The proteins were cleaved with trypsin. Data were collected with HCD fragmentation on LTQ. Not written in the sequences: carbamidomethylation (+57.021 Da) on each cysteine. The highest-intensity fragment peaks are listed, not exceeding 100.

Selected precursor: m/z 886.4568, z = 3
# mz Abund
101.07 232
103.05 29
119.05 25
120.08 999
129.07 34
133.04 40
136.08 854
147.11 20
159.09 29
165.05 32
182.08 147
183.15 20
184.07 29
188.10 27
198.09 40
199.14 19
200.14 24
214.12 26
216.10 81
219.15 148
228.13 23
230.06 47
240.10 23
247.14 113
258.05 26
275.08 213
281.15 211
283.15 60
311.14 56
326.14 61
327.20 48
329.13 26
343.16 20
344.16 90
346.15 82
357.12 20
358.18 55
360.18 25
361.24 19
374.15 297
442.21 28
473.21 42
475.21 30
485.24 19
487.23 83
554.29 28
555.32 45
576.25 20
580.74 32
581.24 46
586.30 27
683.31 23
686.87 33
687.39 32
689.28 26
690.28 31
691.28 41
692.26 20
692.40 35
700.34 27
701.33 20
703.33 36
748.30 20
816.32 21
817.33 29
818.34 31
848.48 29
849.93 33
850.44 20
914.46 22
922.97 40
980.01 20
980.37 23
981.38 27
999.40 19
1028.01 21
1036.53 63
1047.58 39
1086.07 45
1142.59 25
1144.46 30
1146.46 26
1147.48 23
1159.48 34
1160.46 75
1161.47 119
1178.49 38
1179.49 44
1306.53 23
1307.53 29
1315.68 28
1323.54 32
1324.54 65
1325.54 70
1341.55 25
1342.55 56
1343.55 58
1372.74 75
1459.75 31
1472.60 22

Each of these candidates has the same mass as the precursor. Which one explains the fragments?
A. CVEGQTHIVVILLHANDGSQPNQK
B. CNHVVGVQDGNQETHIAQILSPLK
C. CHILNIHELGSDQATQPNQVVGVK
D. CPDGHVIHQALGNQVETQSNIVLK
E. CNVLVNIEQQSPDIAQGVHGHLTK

Candidate E, CNVLVNIEQQSPDIAQGVHGHLTK. The number of matched b and y ions is 1 for A, 2 for B, 1 for C, 4 for D and 17 for E.

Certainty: confident, 99%
Marked peaks:
101.07 → immonium Q
133.04 → a1+
147.11 → y1+
258.05 → b2-NH3+
275.08 → b2+
326.14 → internal-QQS-H2O
327.20 → internal-NVL
344.16 → internal-QQS
346.15 → a3+
357.12 → b3-NH3+
361.24 → y3+
374.15 → b3+
485.24 → internal-NIEQ
487.23 → b4+
555.32 → y5+
586.30 → b5+
683.31 → b6-NH3+
686.87 → y13++
700.34 → b6+
848.48 → y8+
849.93 → y16-NH3++
914.46 → y17-NH3++
922.97 → y17++
1028.01 → y19-NH3++
1036.53 → y19++
1047.58 → y10+
1086.07 → y20++
1142.59 → y21++
1372.74 → y13+
1459.75 → y14+